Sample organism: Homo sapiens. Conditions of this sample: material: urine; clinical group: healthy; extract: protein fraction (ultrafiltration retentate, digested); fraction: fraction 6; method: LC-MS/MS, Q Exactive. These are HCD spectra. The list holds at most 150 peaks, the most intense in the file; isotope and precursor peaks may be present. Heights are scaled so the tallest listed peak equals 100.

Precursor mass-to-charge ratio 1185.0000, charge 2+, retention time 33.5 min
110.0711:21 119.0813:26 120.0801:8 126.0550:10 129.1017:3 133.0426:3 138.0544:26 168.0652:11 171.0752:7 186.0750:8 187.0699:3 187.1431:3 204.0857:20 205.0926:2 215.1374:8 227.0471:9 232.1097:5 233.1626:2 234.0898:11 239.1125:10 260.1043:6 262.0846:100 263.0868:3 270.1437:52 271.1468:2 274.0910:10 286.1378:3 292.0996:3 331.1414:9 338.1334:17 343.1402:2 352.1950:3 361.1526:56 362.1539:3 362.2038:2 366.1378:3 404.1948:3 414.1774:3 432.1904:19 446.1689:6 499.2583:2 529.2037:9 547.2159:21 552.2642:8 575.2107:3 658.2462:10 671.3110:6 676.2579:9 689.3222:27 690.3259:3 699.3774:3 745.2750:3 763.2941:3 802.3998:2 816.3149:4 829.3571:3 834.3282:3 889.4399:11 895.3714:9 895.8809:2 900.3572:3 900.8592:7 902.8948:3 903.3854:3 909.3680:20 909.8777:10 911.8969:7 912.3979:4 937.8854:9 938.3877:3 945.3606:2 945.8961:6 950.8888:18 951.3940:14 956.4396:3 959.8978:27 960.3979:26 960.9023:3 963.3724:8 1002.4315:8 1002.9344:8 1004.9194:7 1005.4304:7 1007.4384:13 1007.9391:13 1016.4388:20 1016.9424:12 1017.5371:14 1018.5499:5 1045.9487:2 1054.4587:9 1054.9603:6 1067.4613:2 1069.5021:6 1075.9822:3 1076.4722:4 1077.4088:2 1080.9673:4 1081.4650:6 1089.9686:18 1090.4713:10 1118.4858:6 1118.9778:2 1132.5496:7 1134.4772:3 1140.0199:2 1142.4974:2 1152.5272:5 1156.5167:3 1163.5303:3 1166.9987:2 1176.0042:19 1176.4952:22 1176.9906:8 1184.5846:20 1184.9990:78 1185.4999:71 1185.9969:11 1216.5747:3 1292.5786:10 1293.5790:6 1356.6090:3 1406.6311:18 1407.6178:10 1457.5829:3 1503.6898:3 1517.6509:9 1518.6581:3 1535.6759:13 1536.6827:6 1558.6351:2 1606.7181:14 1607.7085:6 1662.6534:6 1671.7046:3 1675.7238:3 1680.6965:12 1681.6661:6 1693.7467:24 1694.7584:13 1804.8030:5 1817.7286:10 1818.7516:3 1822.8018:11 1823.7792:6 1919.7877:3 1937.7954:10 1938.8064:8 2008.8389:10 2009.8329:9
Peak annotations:
y3 +FGD 338.1334
y5 +TL 552.2642
y6 +H 689.3222
y7 +L 802.3998
y8 +S 889.4399
y9 +K 1017.5371
y10 +D 1132.5496
y11 +C[+57.0215] 1292.5786
y12 +N 1406.6311
y13 +E 1535.6759
y14 +A 1606.7181
y15 +S 1693.7467
y16 +E 1822.8018
y16^2+ 911.8969
y17 +D 1937.7954
y18 +A 2008.8389
y18^2+ 1004.9194
y19^2+ +V 1054.4587
y20^2+ +C[+57.0215] 1134.4772
b2 +TC[+57.0215] 262.0846
b3 +V 361.1526
b4 +A 432.1904
b5 +D 547.2159
b6 +E 676.2579
b7 +S 763.2941
b8 +A 834.3282
b9 +E 963.3724
b10 +N 1077.4088
b15 1680.6965
b16 +H 1817.7286
b16^2+ 909.3680
b17^2+ +T 959.8978
b18^2+ +L 1016.4388
b19^2+ +F 1089.9686
b20^2+ +G 1118.4858
y6-H2O 671.3110
y13-H2O 1517.6509
y15-H2O 1675.7238
y16-H2O 1804.8030
y16-H2O^2+ 902.8948
y16-NH3^2+ 903.3854
y17-H2O 1919.7877
y19-NH3^2+ 1045.9487
b3-H2O 343.1402
b4-H2O 414.1774
b5-H2O 529.2037
b6-H2O 658.2462
b7-H2O 745.2750
b8-H2O 816.3149
b9-H2O 945.3606
b15-H2O 1662.6534
b16-H2O^2+ 900.3572
b16-NH3^2+ 900.8592
b17-H2O^2+ 950.8888
b18-H2O^2+ 1007.4384
b19-H2O^2+ 1080.9673
b19-NH3^2+ 1081.4650
a2 234.0898
a4 404.1948
p-H2O^2+ 1176.0042
p^2+ 1184.9990
internal AD 187.0699
internal TL-CO 187.1431
internal TL 215.1374
internal C[+57.0215]V-CO 232.1097
internal HT 239.1125
internal C[+57.0215]V 260.1043
internal VAD 286.1378
internal C[+57.0215]VA 331.1414
internal LHT 352.1950
internal TLF 362.2038
internal C[+57.0215]VAD 446.1689
imm. H 110.0711
imm. F 120.0801
imm. C(cam) 133.0426
b2 iso1 263.0868
b3 iso1 362.1539
y6 iso1 690.3259
b16^2+ iso1 909.8777
y16^2+ iso1 912.3979
b17-H2O^2+ iso1 951.3940
b17^2+ iso1 960.3979
b17^2+ iso2 960.9023
b18-H2O^2+ iso1 1007.9391
b18^2+ iso1 1016.9424
y19^2+ iso1 1054.9603
b19^2+ iso1 1090.4713
b20^2+ iso1 1118.9778
p^2+ iso1 1185.4999
p^2+ iso2 1185.9969
y11 iso1 1293.5790
y13-H2O iso1 1518.6581
y13 iso1 1536.6827
y14 iso1 1607.7085
y15 iso1 1694.7584
y17 iso1 1938.8064
y18 iso1 2009.8329
Top candidate: TC[+57.0215]VADESAENC[+57.0215]DKSLHTLFGD, almost certain, 99%
Modifications: carbamidomethylation on C2 and carbamidomethylation on C11 | Elemental formula: C96H149N27O39S2 | Calculated mass: 2367.9947 Da | Intensity explained: 74% | Cleavages seen: 20 of 20 | Protein: Albumin (ALB, P02768) | Residues: 76-96 | Order not shown by the fragments: none